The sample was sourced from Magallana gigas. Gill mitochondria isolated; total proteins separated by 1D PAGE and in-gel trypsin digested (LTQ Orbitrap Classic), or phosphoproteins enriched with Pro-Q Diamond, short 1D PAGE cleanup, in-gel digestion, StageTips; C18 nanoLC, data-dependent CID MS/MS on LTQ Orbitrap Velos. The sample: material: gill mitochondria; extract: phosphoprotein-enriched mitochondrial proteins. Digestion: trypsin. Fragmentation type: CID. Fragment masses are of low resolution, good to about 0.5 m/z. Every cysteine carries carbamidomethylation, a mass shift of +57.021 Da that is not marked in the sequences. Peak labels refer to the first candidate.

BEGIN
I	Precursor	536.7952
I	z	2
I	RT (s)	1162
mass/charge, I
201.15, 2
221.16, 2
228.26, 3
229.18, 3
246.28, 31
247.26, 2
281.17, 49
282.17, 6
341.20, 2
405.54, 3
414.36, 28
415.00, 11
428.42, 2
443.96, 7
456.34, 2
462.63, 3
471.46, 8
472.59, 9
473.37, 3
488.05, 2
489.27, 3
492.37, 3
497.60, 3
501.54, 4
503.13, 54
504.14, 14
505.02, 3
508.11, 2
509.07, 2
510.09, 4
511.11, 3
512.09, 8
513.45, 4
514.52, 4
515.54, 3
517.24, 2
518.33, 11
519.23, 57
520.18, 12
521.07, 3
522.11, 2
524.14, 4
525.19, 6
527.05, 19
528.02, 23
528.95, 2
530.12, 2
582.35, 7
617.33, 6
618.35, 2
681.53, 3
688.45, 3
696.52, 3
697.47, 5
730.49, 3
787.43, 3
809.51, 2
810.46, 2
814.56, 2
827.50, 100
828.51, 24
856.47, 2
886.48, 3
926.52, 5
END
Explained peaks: 246.28: y2; 414.36: y7++ or b7++; 456.34: b4; 489.27: y4; 528.02: parent-H2O++; 617.33: y5; 618.35: y5 M+1; 730.49: y6; 827.50: y7 or b7; 926.52: b8
Proposed sequence: MNPIKQDVK (prob. 0.99)
Molecular formula: C46H81N13O14S; Calculated mass: 1071.5747 Da; Share of listed intensity explained: 33%; Bond coverage: 5 of 8; Neutral mass: 1071.576 Da; Residues the ladder does not order: M1-P3, Q6-D7